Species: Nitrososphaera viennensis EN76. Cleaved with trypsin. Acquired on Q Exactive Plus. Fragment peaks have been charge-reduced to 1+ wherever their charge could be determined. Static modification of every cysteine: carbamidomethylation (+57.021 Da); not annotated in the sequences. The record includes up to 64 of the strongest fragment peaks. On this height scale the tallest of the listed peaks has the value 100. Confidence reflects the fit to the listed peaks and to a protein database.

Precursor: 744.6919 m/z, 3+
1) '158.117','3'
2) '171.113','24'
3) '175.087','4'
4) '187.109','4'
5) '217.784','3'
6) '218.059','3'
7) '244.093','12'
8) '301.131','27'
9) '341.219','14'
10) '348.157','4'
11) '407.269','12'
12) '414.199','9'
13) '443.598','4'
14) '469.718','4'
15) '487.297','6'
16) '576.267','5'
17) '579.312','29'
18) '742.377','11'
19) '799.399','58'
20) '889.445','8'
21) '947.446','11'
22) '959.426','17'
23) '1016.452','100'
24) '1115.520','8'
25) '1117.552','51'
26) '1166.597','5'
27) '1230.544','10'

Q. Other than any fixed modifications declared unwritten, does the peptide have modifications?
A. No.

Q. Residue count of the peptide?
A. The peptide is 20 residues long.

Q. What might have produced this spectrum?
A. AVNEKPSYLDVGCGYGDFLK - 0.99

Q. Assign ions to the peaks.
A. 407.269 (y3+), 579.312 (y5+), 742.377 (y6+), 799.399 (y7+), 959.426 (y8+), 1016.452 (y9+), 1115.520 (y10+), 1230.544 (y11+), 171.113 (b2+), 414.199 (b4+), 889.445 (b8+), 1117.552 (b10+), 218.059 (internal-GC), 244.093 (internal-NE), 348.157 (internal-PSY), 576.267 (internal-PSYLD)